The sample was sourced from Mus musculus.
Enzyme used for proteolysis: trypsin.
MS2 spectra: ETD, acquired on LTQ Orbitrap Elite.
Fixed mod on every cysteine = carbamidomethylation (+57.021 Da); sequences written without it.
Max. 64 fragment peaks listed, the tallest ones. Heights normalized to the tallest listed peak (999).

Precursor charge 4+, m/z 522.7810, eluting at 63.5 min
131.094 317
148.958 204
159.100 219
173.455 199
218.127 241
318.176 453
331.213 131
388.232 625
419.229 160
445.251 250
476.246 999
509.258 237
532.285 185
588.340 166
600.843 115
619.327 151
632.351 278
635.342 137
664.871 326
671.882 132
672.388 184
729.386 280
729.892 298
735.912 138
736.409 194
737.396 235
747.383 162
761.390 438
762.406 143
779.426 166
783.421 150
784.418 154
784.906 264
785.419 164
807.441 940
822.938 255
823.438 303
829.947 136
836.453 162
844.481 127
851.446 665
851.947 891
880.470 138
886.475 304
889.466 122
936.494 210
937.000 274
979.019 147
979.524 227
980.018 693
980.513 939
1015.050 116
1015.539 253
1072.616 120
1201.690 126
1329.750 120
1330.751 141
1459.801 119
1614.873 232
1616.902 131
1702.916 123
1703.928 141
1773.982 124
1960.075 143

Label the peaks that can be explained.
131.094 = z1 +K, 218.127 = z2 +S, 331.213 = z3 +L, 388.232 = z4 +G, 445.251 = z5 +G, 532.285 = z6 +S, 619.327 = z7 +S, 747.383 = z8 +Q, 1072.616 = z11 +IVI, 600.843 = z12++ +Q, 664.871 = z13++ +Q, 729.386 = z14++ +E, 807.441 = z15++ +R, 886.475 = z17++ +TG, 979.019 = z19++ +KG, 318.176 = c3 +DKG, 419.229 = c4 +T, 476.246 = c5 +G, 632.351 = c6 +R, 761.390 = c7 +E, 889.466 = c8 +Q, 509.258 = c9++ +Q, 671.882 = c12++ +IVI, 735.912 = c13++ +Q, 779.426 = c14++ +S, 822.938 = c15++ +S, 851.446 = c16++ +G, 936.494 = c18++ +GL, 980.018 = c19++ +S, 1614.873 = z15+H, 672.388 = c12++ iso1, 729.892 = z14++ iso1, 736.409 = c13++ iso1, 823.438 = c15++ iso1, 851.947 = c16++ iso1, 937.000 = c18++ iso1, 979.524 = z19++ iso1, 980.513 = c19++ iso1

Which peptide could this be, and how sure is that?
* DKGTGREQQIVIQSSGGLSK	firm